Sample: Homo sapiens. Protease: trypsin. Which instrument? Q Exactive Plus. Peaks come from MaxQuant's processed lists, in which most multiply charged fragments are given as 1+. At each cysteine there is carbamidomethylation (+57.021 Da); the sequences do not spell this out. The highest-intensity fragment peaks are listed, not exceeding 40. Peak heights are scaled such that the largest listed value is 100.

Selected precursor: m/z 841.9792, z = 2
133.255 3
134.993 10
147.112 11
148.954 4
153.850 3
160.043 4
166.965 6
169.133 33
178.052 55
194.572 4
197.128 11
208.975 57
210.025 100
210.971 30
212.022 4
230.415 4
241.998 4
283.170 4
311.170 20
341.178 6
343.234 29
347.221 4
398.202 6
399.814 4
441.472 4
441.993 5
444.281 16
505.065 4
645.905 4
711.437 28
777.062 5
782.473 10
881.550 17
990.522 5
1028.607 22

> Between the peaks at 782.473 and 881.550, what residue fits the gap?
Taking the difference yields 99.077, in agreement with valine (V), residue mass 99.068.

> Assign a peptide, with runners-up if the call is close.
GSPVNSLFVAPAVTPVK, 0.99

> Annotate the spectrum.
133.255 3 none
134.993 10 none
147.112 11 y1+
148.954 4 none
153.850 3 none
160.043 4 none
166.965 6 none
169.133 33 none
178.052 55 none
194.572 4 none
197.128 11 none
208.975 57 none
210.025 100 none
210.971 30 none
212.022 4 none
230.415 4 none
241.998 4 none
283.170 4 none
311.170 20 internal PVN
341.178 6 b4+
343.234 29 y3+
347.221 4 none
398.202 6 internal SPVN
399.814 4 none
441.472 4 none
441.993 5 none
444.281 16 y4+
505.065 4 none
645.905 4 none
711.437 28 y7+
777.062 5 none
782.473 10 y8+
881.550 17 y9+
990.522 5 none
1028.607 22 y10+

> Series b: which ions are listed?
b4.

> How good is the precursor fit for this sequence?
Since the calculated m/z is 841.9774, the error works out to +2.1 ppm.